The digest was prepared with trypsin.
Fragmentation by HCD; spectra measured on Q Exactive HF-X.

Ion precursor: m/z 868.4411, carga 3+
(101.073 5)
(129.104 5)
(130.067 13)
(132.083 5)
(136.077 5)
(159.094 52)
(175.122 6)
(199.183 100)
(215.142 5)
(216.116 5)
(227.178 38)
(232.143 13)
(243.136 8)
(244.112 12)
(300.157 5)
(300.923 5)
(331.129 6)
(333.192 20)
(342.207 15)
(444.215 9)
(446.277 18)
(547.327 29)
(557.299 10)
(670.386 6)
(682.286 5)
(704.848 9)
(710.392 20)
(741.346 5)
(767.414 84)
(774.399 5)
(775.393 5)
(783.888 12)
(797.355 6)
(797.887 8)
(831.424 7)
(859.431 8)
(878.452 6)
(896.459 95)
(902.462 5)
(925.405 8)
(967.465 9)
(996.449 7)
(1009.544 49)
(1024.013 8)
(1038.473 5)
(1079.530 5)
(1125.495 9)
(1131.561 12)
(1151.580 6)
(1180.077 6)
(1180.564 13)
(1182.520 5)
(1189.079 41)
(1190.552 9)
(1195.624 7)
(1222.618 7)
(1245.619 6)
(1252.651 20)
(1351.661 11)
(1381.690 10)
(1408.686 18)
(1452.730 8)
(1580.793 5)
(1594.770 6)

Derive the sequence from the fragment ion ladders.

Precursor m/z 868.4411, charge 3+, neutral mass 2602.301 Da.

Series: y; read from: C-terminus; start: water plus a proton (19.018):
y1 175.122: +156.104 = R
y2 232.143: +57.021 = G
y3 333.192: +101.049 = T
y4 446.277: +113.085 = L/I
y5 547.327: +101.050 = T
y6 710.392: +163.065 = Y
y7 767.414: +57.022 = G
y8 896.459: +129.045 = E
y9 1009.544: +113.085 = L/I
y10 1195.624: +186.080 = W
y11 1252.651: +57.027 = G
y12 1381.690: +129.039 = E
y13 1452.730: +71.040 = A
y14 1580.793: +128.063 = Q
Delta mass, final y ion to intact peptide (MH+): 1022.52 = residues left unassigned

With a proton (1.007) as the starting point, the b ladder from the N-terminus reads:
b2 227.178: +226.171 = possibly L/I + L/I
b3 342.207: +115.029 = D
b5 557.299: +215.092 = perhaps N + T, or Q + S (order unknown)
b6 670.386: +113.087 = L/I
b ion 1151.580: +481.194 = residues left unassigned
b ion 1222.618: +71.038 = A
b ion 1351.661: +129.043 = E
b ion 1408.686: +57.025 = G
b ion 1594.770: +186.084 = W

b 670.386 plus y 1580.793 differs from the neutral mass plus two protons by 353.14 = residues left unassigned

Result: <226.171>D<215.092>L<353.14>QAEGWLEGYTLTGR, incomplete where a mass is shown. L stands for leucine or isoleucine, which have the same mass.

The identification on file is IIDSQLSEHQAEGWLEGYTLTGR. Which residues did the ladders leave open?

II weighs 226.168, for the gap of 226.171.
SQ weighs 215.091, for the gap of 215.092.
SEH weighs 353.134, for the gap of 353.14.
The peptide's calculated mass is 2602.266 Da.

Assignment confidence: firm, 99%
Identified fragments: 175.122 = y1 | 232.143 = y2 | 333.192 = y3 | 446.277 = y4 | 547.327 = y5 | 710.392 = y6 | 767.414 = y7 | 896.459 = y8 | 1009.544 = y9 | 1195.624 = y10 | 1252.651 = y11 | 1381.690 = y12 | 1452.730 = y13 | 1580.793 = y14 | 859.431 = y15^2 | 967.465 = y17^2 | 1024.013 = y18^2 | 1131.561 = y20^2 | 1189.079 = y21^2 | 1245.619 = y22^2 | 227.178 = b2 | 342.207 = b3 | 557.299 = b5 | 670.386 = b6 | 1151.580 = b10 | 1222.618 = b11 | 1351.661 = b12 | 1408.686 = b13 | 704.848 = b13^2 | 1594.770 = b14 | 797.887 = b14^2 | 878.452 = y8-H2O | 1079.530 = y19-NH3^2 | 1180.077 = y21-H2O^2 | 1180.564 = y21-NH3^2 | 199.183 = a2 | 215.142 = int(TL) | 216.116 = int(GW-CO) | 243.136 = int(LE) | 244.112 = int(GW) | 300.157 = int(LEG) | 331.129 = int(DSQ) | 444.215 = int(IDSQ) | 101.073 = immonium Q | 136.077 = immonium Y | 159.094 = immonium W